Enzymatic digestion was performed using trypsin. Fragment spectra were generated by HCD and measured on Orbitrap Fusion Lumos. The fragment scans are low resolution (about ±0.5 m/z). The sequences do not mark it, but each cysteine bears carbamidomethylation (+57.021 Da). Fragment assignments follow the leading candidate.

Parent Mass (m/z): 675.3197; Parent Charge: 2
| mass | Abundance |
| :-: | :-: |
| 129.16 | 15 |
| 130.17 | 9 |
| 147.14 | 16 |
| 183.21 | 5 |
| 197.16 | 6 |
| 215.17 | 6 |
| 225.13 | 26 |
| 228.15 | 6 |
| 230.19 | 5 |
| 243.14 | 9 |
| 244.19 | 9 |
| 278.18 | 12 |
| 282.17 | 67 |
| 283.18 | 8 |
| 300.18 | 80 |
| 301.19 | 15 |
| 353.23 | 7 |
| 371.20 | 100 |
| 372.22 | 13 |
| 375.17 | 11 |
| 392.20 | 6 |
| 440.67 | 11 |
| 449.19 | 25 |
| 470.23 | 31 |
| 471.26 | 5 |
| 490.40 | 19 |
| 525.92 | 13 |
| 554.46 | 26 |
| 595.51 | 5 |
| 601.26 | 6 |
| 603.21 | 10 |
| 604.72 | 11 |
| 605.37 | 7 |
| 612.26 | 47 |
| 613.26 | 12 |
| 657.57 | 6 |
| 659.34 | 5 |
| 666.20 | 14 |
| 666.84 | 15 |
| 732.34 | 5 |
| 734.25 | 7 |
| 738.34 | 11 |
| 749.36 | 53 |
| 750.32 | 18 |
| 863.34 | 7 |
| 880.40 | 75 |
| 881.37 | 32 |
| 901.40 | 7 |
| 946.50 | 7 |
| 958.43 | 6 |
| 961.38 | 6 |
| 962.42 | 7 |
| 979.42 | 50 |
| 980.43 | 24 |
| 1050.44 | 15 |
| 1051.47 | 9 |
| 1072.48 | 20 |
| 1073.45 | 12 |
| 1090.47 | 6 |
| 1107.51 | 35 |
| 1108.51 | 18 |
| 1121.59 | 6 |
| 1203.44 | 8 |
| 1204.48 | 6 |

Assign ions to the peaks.
y1-H2O (129.16), y1 (147.14), a2 (215.17), b2-H2O (225.13), b2 (243.14), y2 (278.18), b3-H2O (282.17), b3 (300.18), b4-H2O (353.23), b4 (371.20), b4 M+1 (372.22), y3-NH3 or y6^2+ (375.17), y3 (392.20), y7^2+ (440.67), y4 (449.19), b5 (470.23), b5 M+1 (471.26), y8^2+ (490.40), y9^2+ (525.92), y10^2+ (554.46), b6 (601.26), y11^2+ (604.72), y5 (612.26), y5 M+1 (613.26), p-H2O^2+ (666.20), y6-NH3 (732.34), b7 (738.34), y6 (749.36), y6 M+1 (750.32), y7-NH3 (863.34), y7 (880.40), y7 M+1 (881.37), b8 (901.40), b9 (958.43), y8-H2O (961.38), y8-NH3 (962.42), y8 (979.42), y8 M+1 (980.43), y9 (1050.44), y9 M+1 (1051.47), b10 (1072.48), b10 M+1 (1073.45), y10-NH3 (1090.47), y10 (1107.51), y10 M+1 (1108.51), b11 (1203.44), b11 M+1 (1204.48)

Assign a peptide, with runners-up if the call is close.
[Formyl]-LTGAVMHYGNMK
Chance of being right: 0.90
Other contenders: n/a

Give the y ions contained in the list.
y1, y2, y3, y4, y5, y6, y7, y8, y9, y10 and y11.

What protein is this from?
Myosin-3 (MYH3, P11055), residues 353 to 364 (not unique: other genes encoding it, 4).

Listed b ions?
b2, b3, b4, b5, b6, b7, b8, b9, b10 and b11.